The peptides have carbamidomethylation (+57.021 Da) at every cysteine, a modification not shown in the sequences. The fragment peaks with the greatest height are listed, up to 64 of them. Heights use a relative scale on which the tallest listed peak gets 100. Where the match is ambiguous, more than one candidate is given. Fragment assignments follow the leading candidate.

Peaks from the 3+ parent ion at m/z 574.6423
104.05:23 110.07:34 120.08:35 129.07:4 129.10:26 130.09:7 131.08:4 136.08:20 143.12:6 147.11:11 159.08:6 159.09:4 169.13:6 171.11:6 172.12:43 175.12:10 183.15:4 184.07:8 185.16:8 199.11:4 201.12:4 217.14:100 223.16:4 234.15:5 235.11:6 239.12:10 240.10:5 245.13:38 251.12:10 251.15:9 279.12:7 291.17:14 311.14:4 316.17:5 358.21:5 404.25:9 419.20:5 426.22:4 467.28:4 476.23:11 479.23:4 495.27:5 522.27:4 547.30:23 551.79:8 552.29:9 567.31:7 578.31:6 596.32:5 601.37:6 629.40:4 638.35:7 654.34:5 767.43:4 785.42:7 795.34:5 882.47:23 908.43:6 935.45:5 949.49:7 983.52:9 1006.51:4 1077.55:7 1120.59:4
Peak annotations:
147.11 y1+
234.15 y2+
291.17 y3+
404.25 y4+
567.31 y5+
638.35 y6+
785.42 y7+
882.47 y8+
983.52 y9+
245.13 b2+
578.31 b10++
129.10 y1-H2O+
130.09 y1-NH3+
551.79 y10-H2O++
217.14 a2+
143.12 int. LG-CO
171.11 int. LG
199.11 int. TP
223.16 int. IH-CO
235.11 int. AY
239.12 int. HT
251.15 int. IH
316.17 int. PFA
358.21 int. IPF
479.23 int. PFAY
495.27 int. PFIH
596.32 int. PFIHT
104.05 immonium M
110.07 immonium H
120.08 immonium F
136.08 immonium Y
552.29 y10-H2O++ M+1
Best hit: MIPFIHTPFAYLGSK
Assignment confidence: 0.99
Modifications: none
Molecular formula: C84H124N18O19S
Calculated mass: 1720.9011 Da
Precursor error: +2.3 ppm
Matched intensity: 67%
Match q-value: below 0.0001
Source protein: MBOAT family protein (NCU06194, Q7SBH9)
Residues: 1-15
Protein's organism: Neurospora crassa
Neutral mass: 1720.905 Da
Stretches of unproven order: M1-I2, P3-H6

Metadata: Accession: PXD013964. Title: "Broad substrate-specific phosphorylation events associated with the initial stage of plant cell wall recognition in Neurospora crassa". The sample originates from Neurospora crassa. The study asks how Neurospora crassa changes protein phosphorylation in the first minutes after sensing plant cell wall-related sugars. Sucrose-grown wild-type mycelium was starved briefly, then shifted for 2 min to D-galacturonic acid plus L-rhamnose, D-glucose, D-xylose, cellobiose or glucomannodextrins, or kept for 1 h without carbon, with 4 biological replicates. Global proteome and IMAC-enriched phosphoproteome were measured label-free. Experimental condition: strain: FGSC 2489; genotype: wild type; medium: Vogel's salts, pre-grown on 2% sucrose; treatment: cellobiose; dose: 0.5%; time: 2 minute. Proteolysis was carried out with trypsin. Which instrument? Q Exactive.